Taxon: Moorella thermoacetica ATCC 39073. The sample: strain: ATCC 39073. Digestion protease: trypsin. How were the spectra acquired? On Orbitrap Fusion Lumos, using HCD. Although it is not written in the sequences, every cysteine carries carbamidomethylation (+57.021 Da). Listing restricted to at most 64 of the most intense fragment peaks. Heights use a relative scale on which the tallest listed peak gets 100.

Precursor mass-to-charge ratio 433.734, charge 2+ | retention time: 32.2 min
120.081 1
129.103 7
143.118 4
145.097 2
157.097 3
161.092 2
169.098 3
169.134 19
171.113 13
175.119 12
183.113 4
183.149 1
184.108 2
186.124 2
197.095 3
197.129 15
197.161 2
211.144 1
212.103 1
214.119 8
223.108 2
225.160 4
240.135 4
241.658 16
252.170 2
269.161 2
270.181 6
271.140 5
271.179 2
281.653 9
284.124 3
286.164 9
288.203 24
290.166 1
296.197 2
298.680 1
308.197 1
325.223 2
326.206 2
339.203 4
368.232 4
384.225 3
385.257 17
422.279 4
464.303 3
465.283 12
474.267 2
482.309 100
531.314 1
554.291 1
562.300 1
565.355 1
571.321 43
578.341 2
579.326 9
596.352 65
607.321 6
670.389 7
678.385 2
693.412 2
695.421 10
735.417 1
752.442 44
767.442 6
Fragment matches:
531.31: y5
678.39: y6 +F
129.10: y1-H2O
271.18: y3-H2O
161.09: a2
120.08: immonium F
Putative peptide: TSFELAAK (confidence 90%)
Molecular formula: C39H63N9O13 | Calculated mass: 865.4545 Da | Intensity explained: 3% | Backbone bonds with an ion: 2 of 7 | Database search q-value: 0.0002 | Protein's organism: Moorella thermoacetica
Probable second peptide in the scan: LGVNPPIR, 2+, precursor 433.27. Ions: b2 171.11, y1 175.12, b3 270.18, y2 288.20, b4 384.23, y3 385.26, y4 482.31, y5 596.35, y6 695.42, y7 752.44